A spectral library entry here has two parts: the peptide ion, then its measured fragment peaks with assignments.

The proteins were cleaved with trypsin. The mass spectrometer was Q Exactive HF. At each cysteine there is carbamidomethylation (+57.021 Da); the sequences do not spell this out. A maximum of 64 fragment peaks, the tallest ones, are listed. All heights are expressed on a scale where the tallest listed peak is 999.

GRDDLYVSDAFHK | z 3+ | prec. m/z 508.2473
101.071 84
110.071 232 imm(H)
120.081 374 imm(F)
129.102 904 y_1-18
130.086 219 y_1-17
136.075 999 imm(Y)
143.117 188
147.112 395 y_1
157.096 139
157.133 124
159.076 108
169.133 95
171.112 135
173.128 134
175.118 381
185.128 100
185.164 88
187.107 96
187.143 169
197.128 90
199.180 165
200.139 76
201.123 150
203.101 111
204.134 98
215.139 115
216.096 99
227.175 88
231.094 93
240.133 77
246.181 99
284.170 171 y_2
286.139 85
288.202 182
297.109 88
298.103 102
346.670 86
414.271 97
415.222 85
444.182 339 b_4
452.257 102
465.245 184
502.274 118 y_4
529.346 106
557.265 500 b_5
575.347 106
616.377 223
617.304 93 y_5
631.338 85
660.353 87
687.413 87
692.332 155 a_6
704.334 339 y_6
717.351 105
720.329 488 b_6
732.382 91
735.443 79
788.389 232
789.379 112
802.442 97
803.411 159 y_7
846.468 79
903.489 89
916.480 215
Confidence in the match: firm, 99%